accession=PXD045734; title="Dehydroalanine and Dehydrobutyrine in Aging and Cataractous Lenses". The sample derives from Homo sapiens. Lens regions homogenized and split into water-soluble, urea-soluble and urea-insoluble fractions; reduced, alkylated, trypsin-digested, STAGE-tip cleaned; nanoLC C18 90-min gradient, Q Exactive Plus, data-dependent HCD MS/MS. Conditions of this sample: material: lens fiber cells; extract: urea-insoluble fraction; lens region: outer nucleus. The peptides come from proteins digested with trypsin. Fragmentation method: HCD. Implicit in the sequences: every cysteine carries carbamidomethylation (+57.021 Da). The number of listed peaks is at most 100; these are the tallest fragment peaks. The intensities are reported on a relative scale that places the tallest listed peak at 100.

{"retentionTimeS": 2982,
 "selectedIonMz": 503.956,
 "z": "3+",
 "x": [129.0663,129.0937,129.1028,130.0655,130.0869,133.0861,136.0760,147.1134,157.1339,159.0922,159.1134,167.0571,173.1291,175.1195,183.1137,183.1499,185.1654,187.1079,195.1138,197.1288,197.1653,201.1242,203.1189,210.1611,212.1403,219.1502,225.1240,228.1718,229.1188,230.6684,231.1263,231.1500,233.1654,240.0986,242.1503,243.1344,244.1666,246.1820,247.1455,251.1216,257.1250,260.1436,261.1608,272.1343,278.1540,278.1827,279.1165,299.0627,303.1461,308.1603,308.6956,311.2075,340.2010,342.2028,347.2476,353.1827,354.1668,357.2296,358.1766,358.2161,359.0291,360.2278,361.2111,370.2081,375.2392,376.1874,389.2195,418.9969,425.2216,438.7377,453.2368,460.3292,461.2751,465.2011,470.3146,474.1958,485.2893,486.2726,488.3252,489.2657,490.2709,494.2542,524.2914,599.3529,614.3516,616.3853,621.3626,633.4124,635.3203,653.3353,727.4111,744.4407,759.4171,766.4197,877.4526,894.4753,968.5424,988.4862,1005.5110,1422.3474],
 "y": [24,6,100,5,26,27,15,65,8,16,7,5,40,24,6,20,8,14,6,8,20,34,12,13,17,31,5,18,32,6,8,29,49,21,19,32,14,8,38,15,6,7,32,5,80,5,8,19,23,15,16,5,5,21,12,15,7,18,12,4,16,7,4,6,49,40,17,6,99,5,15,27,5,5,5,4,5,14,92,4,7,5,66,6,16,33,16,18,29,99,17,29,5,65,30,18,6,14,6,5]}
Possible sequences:
1) KVFLQQLEVFMK (almost certain)
Molecular formula: C72H116N16O17S
Theoretical neutral mass: 1508.8425 Da
Intensity explained: 69%
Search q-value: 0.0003
Protein's organism: Homo sapiens
Residues whose order the peaks leave open: K1-V2
Interpreted peaks: 129.1028: y1-H2O; 130.0869: y1-NH3; 147.1134: y1; 201.1242: internal EV-CO; 210.1611: b2-H2O; 219.1502: internal VF-CO; 225.1240: internal LE-H2O; 228.1718: b2; 229.1188: internal EV; 233.1654: internal FL-CO; 242.1503: internal LQ; 243.1344: internal LE; 247.1455: internal VF; 251.1216: internal FM-CO; 257.1250: internal QQ; 260.1436: y2-H2O; 261.1608: internal FL; 278.1540: y2; 279.1165: internal FM; 308.6956: b5^2; 342.2028: internal LEV; 347.2476: a3; 357.2296: b3-H2O; 358.1766: internal EVF-H2O; 358.2161: b3-NH3; 360.2278: internal VFL; 370.2081: internal LQQ; 375.2392: b3; 376.1874: internal EVF; 389.2195: internal FLQ; 425.2216: y3; 438.7377: y7-H2O^2; 460.3292: a4; 470.3146: b4-H2O; 488.3252: b4; 524.2914: y4; 599.3529: b5-NH3; 616.3853: b5; 635.3203: y5-H2O; 653.3353: y5; 727.4111: b6-NH3; 744.4407: b6; 766.4197: y6; 877.4526: y7-NH3; 894.4753: y7; 1005.5110: y8-NH3